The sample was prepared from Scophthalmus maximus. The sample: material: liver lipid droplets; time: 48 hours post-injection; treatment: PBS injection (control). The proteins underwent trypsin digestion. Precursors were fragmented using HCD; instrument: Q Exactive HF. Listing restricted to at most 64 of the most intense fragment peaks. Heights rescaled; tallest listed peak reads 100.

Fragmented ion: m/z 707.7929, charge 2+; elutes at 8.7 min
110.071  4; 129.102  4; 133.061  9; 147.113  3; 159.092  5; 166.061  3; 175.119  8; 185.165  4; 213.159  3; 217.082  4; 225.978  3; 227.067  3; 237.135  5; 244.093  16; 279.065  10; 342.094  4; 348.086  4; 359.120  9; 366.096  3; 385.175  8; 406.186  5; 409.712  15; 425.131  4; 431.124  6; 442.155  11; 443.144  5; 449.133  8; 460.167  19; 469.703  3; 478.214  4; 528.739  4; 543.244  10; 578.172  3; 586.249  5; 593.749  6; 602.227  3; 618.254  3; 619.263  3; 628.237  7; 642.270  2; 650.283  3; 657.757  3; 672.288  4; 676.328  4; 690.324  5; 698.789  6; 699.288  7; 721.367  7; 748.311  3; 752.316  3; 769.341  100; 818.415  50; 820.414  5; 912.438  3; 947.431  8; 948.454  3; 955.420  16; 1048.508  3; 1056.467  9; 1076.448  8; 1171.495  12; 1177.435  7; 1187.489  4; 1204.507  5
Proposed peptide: DQDTWPEHC[+57.0215]AR (prob. 99%)
Modified residues: carbamidomethylation on C9; Mass error: -1.4 ppm; Explained intensity: 57%; Cleavages seen: 9 of 10; Order not fixed by the main ion series: C9-A10
Peak assignments: 769.34 = y(6), 460.17 = b(4), 244.09 = b(2), 955.42 = y(7), 1171.50 = y(9), 442.16 = b(4)-H2O, 543.24 = y(4), 1056.47 = y(8), 359.12 = b(3), 385.18 = y(6)^2, 175.12 = y(1), 628.24 = b(5)-H2O, 699.29 = parent-H2O^2 M+1, 698.79 = parent-H2O^2, 443.14 = b(4)-NH3, 586.25 = y(9)^2, 159.09 = imm W, 406.19 = y(3), 110.07 = imm H, 342.09 = b(3)-NH3, 672.29 = y(5), 478.21 = y(7)^2, 528.74 = y(8)^2, 217.08 = internal DT, 227.07 = b(2)-NH3, 650.28 = y(10)^2, 752.32 = y(6)-NH3, 469.70 = y(7)-NH3^2